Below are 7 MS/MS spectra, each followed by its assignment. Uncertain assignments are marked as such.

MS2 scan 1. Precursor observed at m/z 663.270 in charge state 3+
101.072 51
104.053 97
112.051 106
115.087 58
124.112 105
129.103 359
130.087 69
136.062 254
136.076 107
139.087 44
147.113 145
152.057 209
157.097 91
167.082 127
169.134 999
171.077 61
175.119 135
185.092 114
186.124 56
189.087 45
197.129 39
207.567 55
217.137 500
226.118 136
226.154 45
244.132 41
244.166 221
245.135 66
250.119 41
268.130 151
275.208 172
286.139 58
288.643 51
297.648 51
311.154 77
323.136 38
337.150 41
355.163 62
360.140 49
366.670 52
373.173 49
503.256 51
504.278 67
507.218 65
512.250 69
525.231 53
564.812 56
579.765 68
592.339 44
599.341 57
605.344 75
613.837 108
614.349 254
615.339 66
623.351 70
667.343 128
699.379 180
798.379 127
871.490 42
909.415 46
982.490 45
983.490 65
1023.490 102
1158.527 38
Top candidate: LMPSTSS(ph)T(ph)PQMYNDKK
Match confidence: less likely, 15%
Competing matches: LMPS(ph)TSST(ph)PQMYNDKK, less likely, 15%; LMPSTS(ph)ST(ph)PQMYNDKK, less likely, 10%; LMPS(ph)TSS(ph)TPQMYNDKK, less likely, 10%; something else, about even, 50%
These differ only in where the modification sits.
Assigned peaks (top candidate): 101.072 [Q immonium] | 104.053 [M immonium] | 129.103 [y1-H2O] | 130.087 [y1-NH3] | 136.076 [Y immonium] | 147.113 [y1] | 217.137 [a2] | 244.132 [y4-NH3^2+] | 245.135 [b2] | 268.130 [internal PST-H2O] | 275.208 [y2] | 286.139 [internal PST] | 373.173 [internal PSTS] | 504.278 [y4] | 512.250 [y8^2+] | 667.343 [y5] | 798.379 [y6] | 909.415 [y7-NH3] | 1023.490 [y8]

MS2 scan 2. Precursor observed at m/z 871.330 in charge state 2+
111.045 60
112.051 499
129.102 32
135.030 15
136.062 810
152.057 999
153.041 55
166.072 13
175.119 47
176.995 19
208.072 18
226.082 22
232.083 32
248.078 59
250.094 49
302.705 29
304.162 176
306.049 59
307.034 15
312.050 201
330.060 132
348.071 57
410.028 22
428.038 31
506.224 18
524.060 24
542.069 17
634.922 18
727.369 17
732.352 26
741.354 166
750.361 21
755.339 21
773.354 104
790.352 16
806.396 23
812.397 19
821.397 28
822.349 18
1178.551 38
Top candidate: LS(ph)SM(ox)AERPS(ph)TSDER
Match confidence: less likely, 25%
Competing matches: LS(ph)SM(ox)AERPST(ph)SDER, less likely, 20%; LSS(ph)M(ox)AERPS(ph)TSDER, less likely, 15%; LSS(ph)M(ox)AERPST(ph)SDER, less likely, 10%; something else, less likely, 30%
These differ only in where the modification sits.
Assigned peaks (top candidate): 175.119 [y1] | 304.162 [y2] | 506.224 [y4] | 773.354 [b7-H3PO4] | 822.349 [precursor-H3PO4^2+]

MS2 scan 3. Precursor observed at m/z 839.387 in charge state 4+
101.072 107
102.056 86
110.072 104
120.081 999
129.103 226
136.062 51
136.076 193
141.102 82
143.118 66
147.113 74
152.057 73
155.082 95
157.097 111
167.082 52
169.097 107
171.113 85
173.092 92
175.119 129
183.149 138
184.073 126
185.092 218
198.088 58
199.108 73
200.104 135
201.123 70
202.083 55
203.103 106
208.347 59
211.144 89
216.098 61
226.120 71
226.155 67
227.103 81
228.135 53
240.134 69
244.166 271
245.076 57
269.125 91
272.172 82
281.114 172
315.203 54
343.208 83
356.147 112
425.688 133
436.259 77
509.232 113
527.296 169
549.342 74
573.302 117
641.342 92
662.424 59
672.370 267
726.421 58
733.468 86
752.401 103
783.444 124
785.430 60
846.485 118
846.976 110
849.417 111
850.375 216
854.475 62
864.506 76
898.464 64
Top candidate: RSSLEVPEEAGSAISHPADGNSNGAAPAEAGT(ph)PK
Match confidence: about even, 60%
Competing matches: something else, about even, 40%
Assigned peaks: 102.056 [E immonium] | 110.072 [H immonium] | 129.103 [y1-H2O] | 147.113 [y1] | 226.155 [y2-H2O] | 228.135 [y5-H3PO4^2+] | 244.166 [y2] | 425.688 [y8^2+] | 573.302 [b5] | 672.370 [b6] | 752.401 [b7-NH3] | 850.375 [y8] | 898.464 [b8]

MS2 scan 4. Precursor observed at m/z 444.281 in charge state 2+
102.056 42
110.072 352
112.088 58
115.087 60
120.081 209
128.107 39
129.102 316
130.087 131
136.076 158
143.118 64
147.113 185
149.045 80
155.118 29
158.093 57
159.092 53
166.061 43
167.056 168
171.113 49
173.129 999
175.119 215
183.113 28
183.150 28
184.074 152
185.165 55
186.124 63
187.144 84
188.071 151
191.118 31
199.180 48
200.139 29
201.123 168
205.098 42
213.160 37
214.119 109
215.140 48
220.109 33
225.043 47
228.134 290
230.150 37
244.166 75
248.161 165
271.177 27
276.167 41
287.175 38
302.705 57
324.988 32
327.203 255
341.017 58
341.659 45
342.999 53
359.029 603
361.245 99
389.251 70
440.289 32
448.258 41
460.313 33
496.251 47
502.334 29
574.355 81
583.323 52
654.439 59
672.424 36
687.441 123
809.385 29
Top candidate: SLLNVITK
Match confidence: almost certain, 99%
Formula: C40H74N10O12
Assigned peaks: 129.102 [y1-H2O] | 130.087 [y1-NH3] | 147.113 [y1] | 173.129 [a2] | 183.113 [b2-H2O] | 201.123 [b2] | 230.150 [y2-H2O] | 248.161 [y2] | 327.203 [internal LNV] | 361.245 [y3] | 440.289 [internal LLNV] | 460.313 [y4] | 574.355 [y5] | 687.441 [y6]

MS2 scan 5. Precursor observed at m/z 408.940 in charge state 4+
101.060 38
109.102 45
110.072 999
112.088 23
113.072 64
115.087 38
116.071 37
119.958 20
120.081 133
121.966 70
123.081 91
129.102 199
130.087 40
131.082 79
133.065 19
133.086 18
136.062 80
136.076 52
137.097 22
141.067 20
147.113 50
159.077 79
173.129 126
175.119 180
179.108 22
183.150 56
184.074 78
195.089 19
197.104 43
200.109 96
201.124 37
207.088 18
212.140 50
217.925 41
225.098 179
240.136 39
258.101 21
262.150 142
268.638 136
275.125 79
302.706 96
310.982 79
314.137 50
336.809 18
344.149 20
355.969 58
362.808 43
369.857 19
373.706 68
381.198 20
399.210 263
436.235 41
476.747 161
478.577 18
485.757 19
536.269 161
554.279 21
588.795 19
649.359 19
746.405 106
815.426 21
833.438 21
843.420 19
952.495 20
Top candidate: TGSLSHHS(ph)PLHHSR
Match confidence: about even, 45%
Competing matches: TGSLS(ph)HHSPLHHSR, about even, 45%; TGS(ph)LSHHSPLHHSR, less likely, 5%
These differ only in where the modification sits.
Assigned peaks (top candidate): 110.072 [H immonium] | 112.088 [R-NH3 immonium] | 131.082 [a2] | 141.067 [b2-H2O] | 159.077 [b2] | 173.129 [internal SL-CO] | 175.119 [y1] | 197.104 [internal SH-CO] | 200.109 [y3^2+] | 201.124 [internal SL] | 207.088 [internal SH-H2O] | 225.098 [internal SH] | 262.150 [y2] | 268.638 [y4^2+] | 275.125 [internal HH] | 373.706 [y6^2+] | 381.198 [y3-H2O] | 399.210 [y3] | 476.747 [y8-H3PO4^2+] | 536.269 [y4] | 588.795 [y10-H3PO4^2+] | 649.359 [y5] | 746.405 [y6] | 815.426 [y7-H3PO4] | 952.495 [y8-H3PO4]

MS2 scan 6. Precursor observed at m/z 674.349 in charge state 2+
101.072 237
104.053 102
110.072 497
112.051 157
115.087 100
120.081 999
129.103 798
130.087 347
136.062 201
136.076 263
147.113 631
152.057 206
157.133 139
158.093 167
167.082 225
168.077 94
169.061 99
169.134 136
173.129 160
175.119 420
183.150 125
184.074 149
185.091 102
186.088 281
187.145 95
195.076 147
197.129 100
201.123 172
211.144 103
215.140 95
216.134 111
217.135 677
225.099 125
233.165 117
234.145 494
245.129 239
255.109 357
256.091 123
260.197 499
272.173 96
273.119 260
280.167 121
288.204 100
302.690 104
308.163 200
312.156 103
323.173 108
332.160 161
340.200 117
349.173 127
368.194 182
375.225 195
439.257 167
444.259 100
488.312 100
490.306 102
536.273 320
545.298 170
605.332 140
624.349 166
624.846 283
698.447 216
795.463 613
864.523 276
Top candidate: QGSLPS(ph)PLLDIK
Match confidence: highly likely, 95%
Formula: C57H99N14O21P
Assigned peaks: 101.072 [a1] | 129.103 [y1-H2O] | 130.087 [y1-NH3] | 147.113 [y1] | 158.093 [a2] | 168.077 [b2-H2O] | 169.061 [b2-NH3] | 186.088 [b2] | 245.129 [a3] | 255.109 [b3-H2O] | 256.091 [b3-NH3] | 260.197 [y2] | 273.119 [b3] | 368.194 [b4-H2O] | 375.225 [y3] | 439.257 [internal PLLD] | 488.312 [y4] | 698.447 [y6] | 864.523 [y8-H3PO4]

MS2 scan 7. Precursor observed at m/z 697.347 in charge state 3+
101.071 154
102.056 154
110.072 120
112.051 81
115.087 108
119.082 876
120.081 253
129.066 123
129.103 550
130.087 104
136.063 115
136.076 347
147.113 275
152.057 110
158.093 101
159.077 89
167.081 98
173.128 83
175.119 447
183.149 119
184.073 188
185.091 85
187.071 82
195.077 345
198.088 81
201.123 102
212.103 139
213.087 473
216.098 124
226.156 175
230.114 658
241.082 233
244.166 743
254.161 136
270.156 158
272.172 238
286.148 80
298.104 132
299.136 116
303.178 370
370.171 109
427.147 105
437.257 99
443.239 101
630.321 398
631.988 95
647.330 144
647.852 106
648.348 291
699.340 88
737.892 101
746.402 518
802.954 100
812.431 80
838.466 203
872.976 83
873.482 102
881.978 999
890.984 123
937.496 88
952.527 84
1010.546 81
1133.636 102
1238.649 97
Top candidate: TQSAIPRPLSEIS(ph)PTEQR
Match confidence: highly likely, 90%
Competing matches: TQSAIPRPLS(ph)EISPTEQR, less likely, 10%
These differ only in where the modification sits.
Formula: C85H145N26O33P
Assigned peaks (top candidate): 101.071 [Q immonium] | 102.056 [E immonium] | 158.093 [y1-NH3] | 175.119 [y1] | 212.103 [b2-H2O] | 213.087 [b2-NH3] | 230.114 [b2] | 286.148 [y2-NH3] | 299.136 [b3-H2O] | 303.178 [y2] | 370.171 [b4-H2O] | 630.321 [y5] | 699.340 [y6-H3PO4] | 746.402 [y13-H3PO4^2+] | 802.954 [y14-H3PO4^2+] | 812.431 [y7-H3PO4] | 838.466 [y15-H3PO4^2+] | 881.978 [y16-H3PO4^2+] | 1238.649 [y11-H3PO4]

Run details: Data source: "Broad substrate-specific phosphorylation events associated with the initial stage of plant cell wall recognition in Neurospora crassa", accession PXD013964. The sample was sourced from Neurospora crassa. Proteins were subjected to digestion with trypsin. Tandem mass spectra were obtained on Q Exactive.